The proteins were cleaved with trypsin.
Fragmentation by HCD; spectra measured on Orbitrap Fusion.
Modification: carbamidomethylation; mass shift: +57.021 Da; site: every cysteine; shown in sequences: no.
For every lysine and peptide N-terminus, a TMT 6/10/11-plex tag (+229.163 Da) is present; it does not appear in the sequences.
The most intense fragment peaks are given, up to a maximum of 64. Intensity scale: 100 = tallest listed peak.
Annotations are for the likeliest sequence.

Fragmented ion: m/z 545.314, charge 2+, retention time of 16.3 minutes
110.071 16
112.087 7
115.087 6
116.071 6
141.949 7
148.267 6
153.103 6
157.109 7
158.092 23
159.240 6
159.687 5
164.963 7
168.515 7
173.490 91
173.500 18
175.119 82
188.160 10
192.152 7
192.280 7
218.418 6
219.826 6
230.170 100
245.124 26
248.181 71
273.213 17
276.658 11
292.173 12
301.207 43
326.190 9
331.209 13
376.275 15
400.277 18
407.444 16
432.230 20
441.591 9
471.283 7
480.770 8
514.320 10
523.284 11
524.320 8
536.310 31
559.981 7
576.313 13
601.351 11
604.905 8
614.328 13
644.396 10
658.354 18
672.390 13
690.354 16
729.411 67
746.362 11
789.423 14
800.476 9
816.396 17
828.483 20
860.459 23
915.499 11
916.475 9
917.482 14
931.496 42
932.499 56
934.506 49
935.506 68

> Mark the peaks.
m/z 175.119: y(1) +R
m/z 576.313: y(6)
m/z 690.354: y(7) +N
m/z 789.423: y(8) +V
m/z 301.207: b(1) +A
m/z 400.277: b(2) +V
m/z 514.320: b(3) +N
m/z 601.351: b(4) +S
m/z 672.390: b(5) +A
m/z 729.411: b(6) +G
m/z 828.483: b(7) +V
m/z 157.109: y(1)-H2O
m/z 158.092: y(1)-NH3
m/z 245.124: y(2)-NH3
m/z 273.213: a(1)
m/z 644.396: a(5)
m/z 536.310: parent-H2O++
m/z 112.087: R-NH3 immonium
m/z 230.170: intact tag

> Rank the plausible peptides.
AVNSAGVSR
Estimated confidence: near certain, 99%